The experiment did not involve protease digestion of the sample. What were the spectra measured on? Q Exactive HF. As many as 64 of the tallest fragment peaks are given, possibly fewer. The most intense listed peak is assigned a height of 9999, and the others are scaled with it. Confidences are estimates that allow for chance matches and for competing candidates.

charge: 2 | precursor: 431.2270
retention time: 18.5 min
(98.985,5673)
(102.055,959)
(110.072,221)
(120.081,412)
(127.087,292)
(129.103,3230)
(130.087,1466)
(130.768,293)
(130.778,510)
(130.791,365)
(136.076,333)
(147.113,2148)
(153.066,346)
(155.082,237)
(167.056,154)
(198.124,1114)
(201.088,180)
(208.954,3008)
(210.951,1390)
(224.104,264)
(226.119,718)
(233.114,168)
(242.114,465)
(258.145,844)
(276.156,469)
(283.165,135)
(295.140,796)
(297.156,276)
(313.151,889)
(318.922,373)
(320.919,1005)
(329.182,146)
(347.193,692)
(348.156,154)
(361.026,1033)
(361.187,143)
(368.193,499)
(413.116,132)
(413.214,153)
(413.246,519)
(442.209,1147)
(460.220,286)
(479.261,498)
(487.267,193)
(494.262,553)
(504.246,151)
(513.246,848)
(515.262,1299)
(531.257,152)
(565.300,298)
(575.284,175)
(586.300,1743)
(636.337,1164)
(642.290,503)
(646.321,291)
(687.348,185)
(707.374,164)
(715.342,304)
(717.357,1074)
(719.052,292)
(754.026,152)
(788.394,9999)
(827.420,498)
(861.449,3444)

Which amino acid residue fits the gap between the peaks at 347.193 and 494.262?
Here the gap is 147.069, a match for phenylalanine (F) with its residue mass of 147.068.

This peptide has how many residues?
Residue count: 10.

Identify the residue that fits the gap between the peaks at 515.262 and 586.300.
With a residue mass of 71.037, alanine (A) matches the gap of 71.038.

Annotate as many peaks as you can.
276.16	y3
347.19	y4
494.26	y5
565.30	y6
636.34	y7
707.37	y8
155.08	b2
226.12	b3
297.16	b4
368.19	b5
515.26	b6
586.30	b7
258.15	y3-H2O
329.18	y4-H2O
127.09	a2
198.12	a3
487.27	a6
861.45	parent
120.08	Imm-F

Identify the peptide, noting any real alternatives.
GPAAAFAGTV
Est. probability: 99%
Lower-ranked matches: n/a

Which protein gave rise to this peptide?
Zinc finger X-linked protein ZXDA (ZXDA, P98168), residues 156 to 165 (shared; other genes: 1).

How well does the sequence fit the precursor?
The theoretical value, m/z 431.2269, yields a relative error of +0.3 ppm.